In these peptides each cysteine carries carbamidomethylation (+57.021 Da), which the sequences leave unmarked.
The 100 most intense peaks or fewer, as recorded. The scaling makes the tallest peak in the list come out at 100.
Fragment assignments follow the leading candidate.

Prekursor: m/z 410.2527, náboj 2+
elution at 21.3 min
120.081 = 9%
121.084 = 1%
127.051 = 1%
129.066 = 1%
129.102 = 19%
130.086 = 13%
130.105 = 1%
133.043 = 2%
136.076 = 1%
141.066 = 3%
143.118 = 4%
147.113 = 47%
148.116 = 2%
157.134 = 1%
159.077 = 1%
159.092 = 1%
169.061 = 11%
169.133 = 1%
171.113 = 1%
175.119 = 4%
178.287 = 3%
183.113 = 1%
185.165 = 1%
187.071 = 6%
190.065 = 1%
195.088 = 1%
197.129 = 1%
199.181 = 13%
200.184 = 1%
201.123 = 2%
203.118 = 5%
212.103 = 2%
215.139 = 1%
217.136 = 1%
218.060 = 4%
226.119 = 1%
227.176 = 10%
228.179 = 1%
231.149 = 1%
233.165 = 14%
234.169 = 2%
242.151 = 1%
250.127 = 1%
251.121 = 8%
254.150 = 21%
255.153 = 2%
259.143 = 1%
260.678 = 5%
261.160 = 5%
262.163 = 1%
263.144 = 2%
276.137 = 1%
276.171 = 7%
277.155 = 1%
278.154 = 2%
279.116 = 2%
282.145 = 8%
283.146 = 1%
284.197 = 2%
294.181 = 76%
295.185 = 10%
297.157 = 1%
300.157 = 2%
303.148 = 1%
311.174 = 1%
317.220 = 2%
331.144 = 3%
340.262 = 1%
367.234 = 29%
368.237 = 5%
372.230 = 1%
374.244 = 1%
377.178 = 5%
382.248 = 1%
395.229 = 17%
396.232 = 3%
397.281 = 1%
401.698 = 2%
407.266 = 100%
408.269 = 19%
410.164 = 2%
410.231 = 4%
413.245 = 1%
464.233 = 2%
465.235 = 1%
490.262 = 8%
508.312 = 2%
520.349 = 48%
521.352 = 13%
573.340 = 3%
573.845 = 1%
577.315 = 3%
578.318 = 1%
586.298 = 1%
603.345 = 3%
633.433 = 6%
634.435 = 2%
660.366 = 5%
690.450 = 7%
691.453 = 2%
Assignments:
147.113 → y(1)
294.181 → y(2)
407.266 → y(3)
520.349 → y(4)
260.678 → y(4)^2
633.433 → y(5)
317.220 → y(5)^2
690.450 → y(6)
187.071 → b(2)
300.157 → b(3)
129.102 → y(1)-18
130.086 → y(1)-17
276.171 → y(2)-18
277.155 → y(2)-17
169.061 → b(2)-18
282.145 → b(3)-18
395.229 → b(4)-18
508.312 → b(5)-18
159.077 → a(2)
143.118 → int GI-28
171.113 → int GI
199.181 → int II-28
227.176 → int II
233.165 → int LF-28
261.160 → int LF
284.197 → int GII
340.262 → int IIL
374.244 → int ILF
397.281 → int GIIL
120.081 → imm(F)
121.084 → imm(F) isotope
130.105 → y(1)-18 isotope
148.116 → y(1) isotope
200.184 → int II-28 isotope
228.179 → int II isotope
234.169 → int LF-28 isotope
262.163 → int LF isotope
283.146 → b(3)-18 isotope
295.185 → y(2) isotope
396.232 → b(4)-18 isotope
408.269 → y(3) isotope
521.352 → y(4) isotope
634.435 → y(5) isotope
691.453 → y(6) isotope
Putative peptide: EGIILFK
Certainty: secure
Modified residues: none | Molecular formula: C40H66N8O10 | Calculated monoisotopic mass: 818.4902 Da | Mass error: +0.8 ppm | Share of listed intensity explained: 76% | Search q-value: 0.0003 | Protein: Lupus La protein homolog (Ssb, P32067)

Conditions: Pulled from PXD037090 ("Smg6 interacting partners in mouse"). Sample: Mus musculus. Sample conditions: material: chromatoid body from testis; genotype: Smg6 germ-cell conditional knockout (Ngn3-Cre); extract: DDX4 immunoprecipitation (chromatoid body isolation). Proteins were subjected to digestion with trypsin. The measurements used LTQ Orbitrap Elite as the mass spectrometer and HCD for fragmentation.